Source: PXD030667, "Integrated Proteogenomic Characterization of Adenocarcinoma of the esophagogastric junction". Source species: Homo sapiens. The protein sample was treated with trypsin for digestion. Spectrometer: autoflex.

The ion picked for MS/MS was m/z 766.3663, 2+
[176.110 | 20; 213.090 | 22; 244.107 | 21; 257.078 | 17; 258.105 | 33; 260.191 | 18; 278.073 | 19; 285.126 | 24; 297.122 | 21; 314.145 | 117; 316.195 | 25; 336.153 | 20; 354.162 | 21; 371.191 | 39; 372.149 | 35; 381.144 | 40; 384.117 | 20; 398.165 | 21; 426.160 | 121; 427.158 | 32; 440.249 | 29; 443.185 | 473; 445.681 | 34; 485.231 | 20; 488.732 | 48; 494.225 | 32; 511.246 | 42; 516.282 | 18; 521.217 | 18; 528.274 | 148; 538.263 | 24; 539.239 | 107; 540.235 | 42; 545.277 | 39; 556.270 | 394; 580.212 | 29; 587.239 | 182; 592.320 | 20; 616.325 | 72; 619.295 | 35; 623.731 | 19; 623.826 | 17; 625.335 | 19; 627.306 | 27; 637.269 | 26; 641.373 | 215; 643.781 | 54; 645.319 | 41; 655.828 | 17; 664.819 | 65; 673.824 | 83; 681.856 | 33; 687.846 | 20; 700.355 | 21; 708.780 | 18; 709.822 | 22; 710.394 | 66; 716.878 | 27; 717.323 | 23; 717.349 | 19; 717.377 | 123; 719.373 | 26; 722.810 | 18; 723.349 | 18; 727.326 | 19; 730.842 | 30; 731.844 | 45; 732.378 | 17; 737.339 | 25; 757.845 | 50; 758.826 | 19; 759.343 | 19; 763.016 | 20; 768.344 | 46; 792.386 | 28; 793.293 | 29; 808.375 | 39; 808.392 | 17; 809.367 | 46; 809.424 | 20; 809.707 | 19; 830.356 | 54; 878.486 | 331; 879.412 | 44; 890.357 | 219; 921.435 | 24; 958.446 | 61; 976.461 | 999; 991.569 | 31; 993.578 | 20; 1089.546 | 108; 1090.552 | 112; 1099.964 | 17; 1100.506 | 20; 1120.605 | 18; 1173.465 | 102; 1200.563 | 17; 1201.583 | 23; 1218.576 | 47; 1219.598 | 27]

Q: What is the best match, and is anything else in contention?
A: ANQEIPAS(ph)PFHIK
P(correct): 99%

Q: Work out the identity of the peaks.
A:
y2: 260.191
y5: 641.373
y6: 808.375
y7: 879.412
y8: 976.461
y8^2: 488.732
y9: 1089.546
y9^2: 545.277
y10: 1218.576
y11^2: 673.824
y12^2: 730.842
b3: 314.145
b4: 443.185
b5: 556.270
y6-98: 710.394
y8-98: 878.486
y8-18: 958.446
y9-98: 991.569
y10-98: 1120.605
y10-18: 1200.563
y11-18^2: 664.819
y12-98^2: 681.856
b3-17: 297.122
b4-17: 426.160
b5-18: 538.263
b5-17: 539.239
a5: 528.274
p-98^2: 717.377
p-17^2: 757.845
internal QE: 258.105
internal QEI: 371.191
internal NQE: 372.149
internal NQEI: 485.231
internal PAS(ph)PF: 580.212
y9 iso1: 1090.552

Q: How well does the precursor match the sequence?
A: The m/z calculates to 766.3689, so the error is -3.4 ppm.

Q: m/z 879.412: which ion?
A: m/z 879.412 represents y7, namely the last 7 residues (ASPFHIK), charge 1+.

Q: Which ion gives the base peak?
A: The ion at m/z 976.461 is y8, corresponding to the last 8 residues (PASPFHIK), charge 1+.

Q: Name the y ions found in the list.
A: y2, y5, y6, y7, y8, y9, y10, y11 and y12.